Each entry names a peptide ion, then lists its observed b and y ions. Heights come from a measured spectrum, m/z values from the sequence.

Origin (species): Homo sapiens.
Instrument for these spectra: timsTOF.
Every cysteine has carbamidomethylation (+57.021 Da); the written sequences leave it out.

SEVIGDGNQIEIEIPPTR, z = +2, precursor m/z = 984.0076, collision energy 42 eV
316.150 7 <b3>, 470.272 100 <y4>, 583.356 20 <y5>, 601.283 26 <b6>, 712.399 28 <y6>,
825.483 16 <y7>, 900.406 22 <b9>, 954.525 22 <y8>, 1067.609 40 <y9>, 1142.532 16 <b11>,
1255.616 14 <b12>, 1384.659 12 <b13>

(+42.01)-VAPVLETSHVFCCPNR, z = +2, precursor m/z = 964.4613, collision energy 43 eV
310.176 94 <b3>, 386.215 79 <y3>, 409.245 75 <b4>, 522.329 100 <b5>, 546.245 78 <y4>,
752.419 60 <b7>, 839.451 84 <b8>, 853.344 98 <y6>, 1176.504 61 <y9>, 1222.647 46 <b11>,
1382.677 61 <b12>, 1519.678 54 <y12>

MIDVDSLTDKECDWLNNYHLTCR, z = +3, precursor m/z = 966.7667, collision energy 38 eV
245.132 61 <b2>, 436.197 33 <y3>, 459.227 53 <b4>, 549.281 20 <y4>, 595.790 100 <y9²⁺>,
686.340 33 <y5>, 688.830 79 <y10²⁺>, 774.370 42 <b7>, 826.359 53 <y12²⁺>, 875.418 81 <b8>,
954.928 31 <y14²⁺>, 963.447 27 <y7>, 968.427 71 <b16²⁺>, 1062.965 29 <y16²⁺>, 1077.489 41 <y8>,
1119.507 20 <y17²⁺>, 1163.023 32 <y18²⁺>, 1175.509 55 <b19²⁺>, 1220.536 50 <y19²⁺>, 1247.582 25 <b11>,
1282.575 44 <b21²⁺>, 1327.584 44 <y21²⁺>, 1522.640 20 <b13>

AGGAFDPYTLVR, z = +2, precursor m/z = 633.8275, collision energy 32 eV
257.124 63 <b4>, 274.187 45 <y2>, 387.271 21 <y3>, 404.193 39 <b5>, 488.319 35 <y4>,
519.220 96 <b6>, 651.382 20 <y5>, 748.435 100 <y6>, 863.462 68 <y7>, 993.468 26 <b10>,
1010.531 91 <y8>, 1081.568 20 <y9>, 1092.536 42 <b11>, 1138.589 34 <y10>, 1195.611 53 <y11>

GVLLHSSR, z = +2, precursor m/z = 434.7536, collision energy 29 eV
262.151 10 <y2>, 270.181 6 <b3>, 349.183 31 <y3>, 383.265 10 <b4>, 486.242 100 <y4>,
520.324 11 <b5>, 599.326 38 <y5>, 694.388 4 <b7>, 712.410 32 <y6>

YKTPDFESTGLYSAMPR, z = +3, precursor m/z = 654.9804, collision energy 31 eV
272.172 41 <y2>, 403.212 45 <y3>, 474.249 67 <y4>, 561.281 78 <y5>, 563.756 61 <b10²⁺>,
605.293 77 <b5>, 606.290 35 <y11²⁺>, 620.298 48 <b11²⁺>, 701.830 100 <b12²⁺>, 724.345 87 <y6>,
745.346 57 <b13²⁺>, 752.361 40 <b6>, 837.429 50 <y7>, 881.404 59 <b7>, 894.450 48 <y8>,
900.435 32 <y16²⁺>, 968.436 28 <b8>, 995.498 19 <y9>, 1082.530 42 <y10>, 1126.505 45 <b10>,
1239.589 66 <b11>